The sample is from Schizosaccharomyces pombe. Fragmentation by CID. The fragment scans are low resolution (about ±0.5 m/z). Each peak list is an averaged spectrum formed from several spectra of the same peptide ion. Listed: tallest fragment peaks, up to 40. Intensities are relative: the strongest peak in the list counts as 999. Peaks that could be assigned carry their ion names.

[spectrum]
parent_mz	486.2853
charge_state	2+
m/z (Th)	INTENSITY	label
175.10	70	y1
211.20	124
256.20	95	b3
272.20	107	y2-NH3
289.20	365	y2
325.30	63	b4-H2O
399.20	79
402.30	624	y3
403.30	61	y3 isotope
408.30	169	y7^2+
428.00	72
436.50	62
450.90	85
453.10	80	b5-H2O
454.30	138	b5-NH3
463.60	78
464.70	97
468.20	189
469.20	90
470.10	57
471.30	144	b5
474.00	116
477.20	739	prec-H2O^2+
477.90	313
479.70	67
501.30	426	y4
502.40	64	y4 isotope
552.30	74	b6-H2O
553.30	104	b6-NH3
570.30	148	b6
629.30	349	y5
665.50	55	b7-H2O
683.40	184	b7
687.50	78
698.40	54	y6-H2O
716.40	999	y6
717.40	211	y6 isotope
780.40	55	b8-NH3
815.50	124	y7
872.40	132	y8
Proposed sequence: VGVSQVLNR
Probability correct: 99%
Mods: none; Molecular formula: C41H74N14O13; Bond coverage: 8 of 8; Source protein: DNA-directed RNA polymerase II subunit RPB2 (rpb2, Q02061); Residues: 463-471; Taxon: Schizosaccharomyces pombe; Residues the ladder does not order: none